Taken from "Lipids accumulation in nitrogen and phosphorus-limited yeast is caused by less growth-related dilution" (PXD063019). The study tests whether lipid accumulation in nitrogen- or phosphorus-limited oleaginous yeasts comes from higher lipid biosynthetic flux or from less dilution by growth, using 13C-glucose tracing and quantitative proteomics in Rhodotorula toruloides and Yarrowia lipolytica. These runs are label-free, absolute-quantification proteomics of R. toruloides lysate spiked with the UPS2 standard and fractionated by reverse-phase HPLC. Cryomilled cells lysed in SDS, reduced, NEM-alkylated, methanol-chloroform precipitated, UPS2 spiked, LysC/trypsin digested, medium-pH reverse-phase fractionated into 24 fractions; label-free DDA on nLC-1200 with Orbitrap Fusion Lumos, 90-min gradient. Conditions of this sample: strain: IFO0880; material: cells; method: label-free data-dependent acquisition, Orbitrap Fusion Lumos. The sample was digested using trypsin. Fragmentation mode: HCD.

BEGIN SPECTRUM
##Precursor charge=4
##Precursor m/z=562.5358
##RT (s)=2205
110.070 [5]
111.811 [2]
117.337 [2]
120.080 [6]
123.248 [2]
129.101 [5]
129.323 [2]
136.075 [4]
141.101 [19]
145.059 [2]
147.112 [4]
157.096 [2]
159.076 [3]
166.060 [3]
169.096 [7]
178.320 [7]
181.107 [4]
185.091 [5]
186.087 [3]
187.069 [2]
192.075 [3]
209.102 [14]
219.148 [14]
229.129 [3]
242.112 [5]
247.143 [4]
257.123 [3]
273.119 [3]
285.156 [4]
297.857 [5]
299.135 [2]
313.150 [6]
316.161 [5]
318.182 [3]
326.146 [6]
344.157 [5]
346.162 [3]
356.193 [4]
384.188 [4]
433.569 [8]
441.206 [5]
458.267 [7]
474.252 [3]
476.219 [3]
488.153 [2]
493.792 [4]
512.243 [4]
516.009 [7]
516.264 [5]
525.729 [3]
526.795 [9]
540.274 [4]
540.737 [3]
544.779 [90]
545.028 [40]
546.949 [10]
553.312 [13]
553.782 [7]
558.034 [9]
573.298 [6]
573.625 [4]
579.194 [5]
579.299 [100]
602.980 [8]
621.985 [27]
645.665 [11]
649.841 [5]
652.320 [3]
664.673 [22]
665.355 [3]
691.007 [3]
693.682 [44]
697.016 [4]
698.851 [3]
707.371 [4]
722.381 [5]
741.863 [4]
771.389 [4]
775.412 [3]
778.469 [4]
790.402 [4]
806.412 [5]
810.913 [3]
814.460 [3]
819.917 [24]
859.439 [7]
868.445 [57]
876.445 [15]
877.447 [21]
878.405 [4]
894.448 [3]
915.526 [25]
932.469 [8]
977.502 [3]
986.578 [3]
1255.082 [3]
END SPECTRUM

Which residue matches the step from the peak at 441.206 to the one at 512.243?
Spacing 71.037 -> alanine (A), residue mass 71.037.

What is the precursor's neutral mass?
2246.114 Da = 4 × (m/z − 1.00728).

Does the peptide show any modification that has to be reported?
None.

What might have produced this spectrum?
#1 APSGAGAPPQDEYDRLPPRPR: very strong, 99%

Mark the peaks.
136.075,imm(Y)
141.101,a_2
145.059,internal-SG
157.096,internal-PS-28
169.096,b_2
185.091,internal-PS
186.087,internal-GAG
242.112,internal-PSG
257.123,internal-GAGA
273.119,internal-SGAG
285.156,a_4
297.857,y_7^3
313.150,b_4
356.193,a_5
384.188,b_5
433.569,y_10^3
441.206,b_6
512.243,b_7
544.779,y_20^4
545.028,y_20^4 13C
546.949,y_13^3
558.034,p-18^4
579.299,y_14^3
602.980,y_15^3
621.985,y_16^3
645.665,y_17^3
649.841,y_10^2
664.673,y_18^3
693.682,y_19^3
698.851,y_11-17^2
707.371,y_11^2
771.389,y_12^2
810.913,y_13-18^2
819.917,y_13^2
859.439,y_14-18^2
868.445,y_14^2
932.469,y_16^2